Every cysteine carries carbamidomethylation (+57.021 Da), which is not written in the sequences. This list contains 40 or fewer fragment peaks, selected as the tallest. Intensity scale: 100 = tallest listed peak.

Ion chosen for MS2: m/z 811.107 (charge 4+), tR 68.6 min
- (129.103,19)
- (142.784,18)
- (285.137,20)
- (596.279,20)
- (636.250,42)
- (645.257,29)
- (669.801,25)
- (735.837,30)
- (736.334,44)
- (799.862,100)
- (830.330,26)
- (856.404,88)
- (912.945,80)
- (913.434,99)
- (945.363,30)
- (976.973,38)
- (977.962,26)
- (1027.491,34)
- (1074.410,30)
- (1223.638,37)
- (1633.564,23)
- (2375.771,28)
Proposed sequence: HFEETGEDENTQLIEMFSHQTDREYR
Confidence: good, 90%
Mods: none; Formula: C137H201N39O51S; Theoretical neutral mass: 3240.4054 Da; Explained intensity: 61%; Backbone bonds with an ion: 10 of 25; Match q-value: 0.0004; Source protein: Protein PLASTID TRANSCRIPTIONALLY ACTIVE 12, chloroplastic (PTAC12, F4IHY7); Order taken from the database: H1-F2, E3-E7, E15-F17, S18-R26
Fragment ions: 285.14 [b2], 596.28 [y9^2], 636.25 [b11-H2O^2], 645.26 [b11^2], 799.86 [y12^2], 830.33 [b7], 856.40 [y13^2], 912.95 [y14^2], 945.36 [b8], 976.97 [y15^2], 1027.49 [y16^2], 1074.41 [b9]

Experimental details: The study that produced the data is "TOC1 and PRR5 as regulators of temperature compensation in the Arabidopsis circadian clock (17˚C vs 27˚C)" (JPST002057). The sample analysed here came from Arabidopsis thaliana. The study asks how the Arabidopsis circadian clock keeps a near-24 h period across ambient temperatures, focusing on the clock repressors TOC1 and PRR5 and their temperature-dependent ubiquitination and degradation by the E3 ligase LKP2. The protease here was trypsin. Setup: Orbitrap Exploris 480, HCD.